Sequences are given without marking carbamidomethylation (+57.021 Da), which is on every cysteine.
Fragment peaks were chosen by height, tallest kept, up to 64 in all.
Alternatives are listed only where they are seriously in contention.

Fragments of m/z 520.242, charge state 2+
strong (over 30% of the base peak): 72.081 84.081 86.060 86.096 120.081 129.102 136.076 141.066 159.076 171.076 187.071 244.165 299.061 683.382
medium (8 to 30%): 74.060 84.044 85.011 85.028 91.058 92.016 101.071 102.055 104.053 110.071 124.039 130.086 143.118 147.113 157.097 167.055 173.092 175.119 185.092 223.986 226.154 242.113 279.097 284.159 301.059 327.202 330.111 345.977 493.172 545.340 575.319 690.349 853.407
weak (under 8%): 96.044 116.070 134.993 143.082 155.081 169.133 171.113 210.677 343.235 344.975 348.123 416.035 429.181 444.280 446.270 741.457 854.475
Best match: GEYDMTVPK
How sure: very high, 99%
Next best: none
Modifications: none
Calculated monoisotopic mass: 1038.4692 Da
Intensity explained: 45%
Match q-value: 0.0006
Source protein: Neuroblast differentiation-associated protein AHNAK (AHNAK, Q09666)
Protein's organism: Homo sapiens
Precursor neutral mass: 1038.469 Da
Residues whose order the peaks leave open: G1-E2
Fragment matches: [(72.081, "imm(V)"), (74.060, "imm(T)"), (84.044, "imm(E-H2O)"), (84.081, "imm(K-NH3)"), (102.055, "imm(E)"), (104.053, "imm(M)"), (129.102, "y1-H2O"), (130.086, "y1-NH3"), (136.076, "imm(Y)"), (147.113, "y1"), (159.076, "a2"), (187.071, "b2"), (226.154, "y2-H2O"), (244.165, "y2"), (330.111, "internal-DMT-H2O"), (343.235, "y3"), (348.123, "internal-DMT"), (444.280, "y4"), (575.319, "y5"), (690.349, "y6"), (853.407, "y7")]

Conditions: Derived from Homo sapiens. Sample conditions: material: left anterior descending coronary artery, distal segment. Proteins were digested with trypsin. Spectra from Q Exactive HF, fragmentation method HCD.